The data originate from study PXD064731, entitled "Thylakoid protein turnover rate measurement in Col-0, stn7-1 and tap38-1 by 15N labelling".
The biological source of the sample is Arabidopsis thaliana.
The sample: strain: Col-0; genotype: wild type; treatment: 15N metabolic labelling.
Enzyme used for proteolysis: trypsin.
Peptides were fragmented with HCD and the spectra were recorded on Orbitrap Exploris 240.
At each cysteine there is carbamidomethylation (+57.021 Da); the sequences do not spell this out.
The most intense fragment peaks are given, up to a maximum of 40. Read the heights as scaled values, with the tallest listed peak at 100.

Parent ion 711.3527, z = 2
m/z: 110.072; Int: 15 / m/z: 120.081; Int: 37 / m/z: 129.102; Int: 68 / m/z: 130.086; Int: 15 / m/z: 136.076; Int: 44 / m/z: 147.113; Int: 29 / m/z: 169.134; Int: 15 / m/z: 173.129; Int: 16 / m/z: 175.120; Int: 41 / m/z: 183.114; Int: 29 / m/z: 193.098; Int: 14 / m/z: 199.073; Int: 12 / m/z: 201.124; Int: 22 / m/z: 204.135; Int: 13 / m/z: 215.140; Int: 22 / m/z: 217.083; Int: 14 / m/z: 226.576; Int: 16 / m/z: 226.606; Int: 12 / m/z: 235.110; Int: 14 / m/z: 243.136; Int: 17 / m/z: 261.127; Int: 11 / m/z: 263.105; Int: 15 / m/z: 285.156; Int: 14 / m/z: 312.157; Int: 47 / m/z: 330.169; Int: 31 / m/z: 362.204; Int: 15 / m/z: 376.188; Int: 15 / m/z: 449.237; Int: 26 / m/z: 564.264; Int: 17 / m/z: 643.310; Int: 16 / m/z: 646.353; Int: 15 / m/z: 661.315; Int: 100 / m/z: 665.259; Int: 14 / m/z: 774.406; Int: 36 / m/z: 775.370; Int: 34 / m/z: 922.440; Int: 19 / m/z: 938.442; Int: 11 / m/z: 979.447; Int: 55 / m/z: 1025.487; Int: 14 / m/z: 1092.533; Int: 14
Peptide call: LSELGFNPN[Deamidated]SSAGK
Estimated probability: 0.99
Chemical formula: C61H96N16O23 | Theoretical neutral mass: 1420.6834 Da | Bonds covered: 11 of 13 | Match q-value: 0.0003 | Precursor neutral mass: 1420.691 Da
Interpreted peaks: y7 at 661.315, y1-H2O at 129.102, y10 at 979.447, b3-H2O at 312.157, Imm-F at 120.081, y8 at 775.370, b3 at 330.169, b2-H2O at 183.114, y1 at 147.113, y5 at 449.237, b2 at 201.124, internal-EL-CO at 215.140, y9 at 922.440, internal-EL at 243.136, y6 at 564.264, y7-H2O at 643.310, a2 at 173.129, y4 at 362.204, y1-NH3 at 130.086, y11 at 1092.533, internal-SE at 217.083, y2 at 204.135, internal-SE-H2O at 199.073